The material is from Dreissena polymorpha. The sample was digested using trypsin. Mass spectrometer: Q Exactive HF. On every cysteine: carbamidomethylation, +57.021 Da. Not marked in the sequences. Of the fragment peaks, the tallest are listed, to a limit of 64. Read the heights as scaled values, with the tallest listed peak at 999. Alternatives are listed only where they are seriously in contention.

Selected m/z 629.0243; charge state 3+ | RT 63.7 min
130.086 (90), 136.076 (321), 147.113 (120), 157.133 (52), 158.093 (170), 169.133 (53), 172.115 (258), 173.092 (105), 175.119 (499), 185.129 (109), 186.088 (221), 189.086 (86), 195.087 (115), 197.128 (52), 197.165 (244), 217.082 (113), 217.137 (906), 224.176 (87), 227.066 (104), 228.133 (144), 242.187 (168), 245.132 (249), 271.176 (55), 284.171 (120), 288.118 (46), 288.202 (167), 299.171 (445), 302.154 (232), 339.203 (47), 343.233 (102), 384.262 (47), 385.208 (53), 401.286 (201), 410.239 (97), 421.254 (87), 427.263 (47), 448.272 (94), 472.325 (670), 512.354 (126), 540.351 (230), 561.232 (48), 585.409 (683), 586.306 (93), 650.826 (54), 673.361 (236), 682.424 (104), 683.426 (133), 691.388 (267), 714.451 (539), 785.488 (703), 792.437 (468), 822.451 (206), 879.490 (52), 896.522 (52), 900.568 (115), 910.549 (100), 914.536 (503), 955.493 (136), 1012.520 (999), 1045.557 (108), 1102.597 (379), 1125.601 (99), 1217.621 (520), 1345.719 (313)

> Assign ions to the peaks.
y1 +R = 175.119, y2 +L = 288.202, y3 +L = 401.286, y4 +A = 472.325, y5 +I = 585.409, y6 +E = 714.451, y7 +A = 785.488, y8 +E = 914.536, y9 +M = 1045.557, y10 +G = 1102.597, y11 +D = 1217.621, y12 +K = 1345.719, y12++ = 673.361, y15++ +NAI = 822.451, b2 +KI = 242.187, b4 +NA = 427.263, b5 +I = 540.351, b11++ = 586.306, b12++ +E = 650.826, y1-NH3 = 158.093, y2-NH3 = 271.176, y3-NH3 = 384.262, y8-H2O = 896.522, b2-H2O = 224.176, b3-NH3 = 339.203, b4-NH3 = 410.239, a5 = 512.354, internal-AI-CO = 157.133, internal-AI = 185.129, internal-NA = 186.088, internal-IN = 228.133, internal-INA = 299.171, internal-AEIA = 385.208

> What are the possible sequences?
KINAIKDGMEAEIALLR (firm)

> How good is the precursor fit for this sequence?
The calculated value is m/z 629.0240, and the resulting error is +0.4 ppm.

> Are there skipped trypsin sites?
2 missed, following K1 and K6.